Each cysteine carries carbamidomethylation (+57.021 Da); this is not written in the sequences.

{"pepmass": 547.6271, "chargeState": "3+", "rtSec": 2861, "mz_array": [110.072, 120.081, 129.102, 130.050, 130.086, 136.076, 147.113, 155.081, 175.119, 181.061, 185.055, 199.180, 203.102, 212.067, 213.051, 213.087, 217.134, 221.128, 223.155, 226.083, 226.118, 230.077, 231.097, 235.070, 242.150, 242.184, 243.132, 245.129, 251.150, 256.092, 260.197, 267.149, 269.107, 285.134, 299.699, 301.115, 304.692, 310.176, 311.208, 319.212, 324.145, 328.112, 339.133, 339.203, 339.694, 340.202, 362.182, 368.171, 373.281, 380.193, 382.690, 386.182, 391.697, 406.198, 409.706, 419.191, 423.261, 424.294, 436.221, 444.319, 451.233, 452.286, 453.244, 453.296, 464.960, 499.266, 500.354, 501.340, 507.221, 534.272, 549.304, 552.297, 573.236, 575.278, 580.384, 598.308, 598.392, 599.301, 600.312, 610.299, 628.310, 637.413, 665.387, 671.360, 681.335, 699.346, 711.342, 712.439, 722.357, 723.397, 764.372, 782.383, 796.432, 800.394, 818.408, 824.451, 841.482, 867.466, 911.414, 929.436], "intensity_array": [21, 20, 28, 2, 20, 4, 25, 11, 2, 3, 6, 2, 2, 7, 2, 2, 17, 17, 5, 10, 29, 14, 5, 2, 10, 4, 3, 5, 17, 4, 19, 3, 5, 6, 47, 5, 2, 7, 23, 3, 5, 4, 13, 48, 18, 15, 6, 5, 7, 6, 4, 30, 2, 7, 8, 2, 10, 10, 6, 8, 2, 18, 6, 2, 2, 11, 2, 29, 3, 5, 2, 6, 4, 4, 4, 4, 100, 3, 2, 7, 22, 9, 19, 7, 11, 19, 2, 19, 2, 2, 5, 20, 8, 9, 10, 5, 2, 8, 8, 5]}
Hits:
* TFHLEATENPGALIK (confidence 0.99)
PTMs: none
Error: +1.5 ppm
Matched intensity: 66%
Protein: Ribulose-phosphate 3-epimerase (RPE, Q96AT9)
Protein's organism: Homo sapiens
Neutral mass: 1639.859 Da
Peak identities:
  110.072 H immonium
  120.081 F immonium
  129.102 y1-H2O
  130.086 y1-NH3
  147.113 y1
  155.081 PG internal
  203.102 TE-CO internal
  213.087 TE-H2O internal
  221.128 a2
  223.155 HL-CO internal
  226.118 PGA internal
  231.097 TE internal
  242.150 GAL internal
  242.184 y2-H2O
  243.132 LE internal
  251.150 HL internal
  260.197 y2
  285.134 FH internal
  299.699 y6^2
  339.203 PGAL internal
  362.182 HLE-H2O internal
  368.171 b3-H2O
  373.281 y3
  380.193 HLE internal
  386.182 b3
  391.697 b7-H2O^2
  444.319 y4
  451.233 HLEA internal
  452.286 PGALI internal
  499.266 b4
  501.340 y5
  598.392 y6
  600.312 a5
  610.299 b5-H2O
  628.310 b5
  681.335 b6-H2O
  699.346 b6
  712.439 y7
  782.383 b7-H2O
  800.394 b7
  824.451 y8-NH3
  841.482 y8
  929.436 b8

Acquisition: Species of origin: Homo sapiens. Fragmentation used: HCD.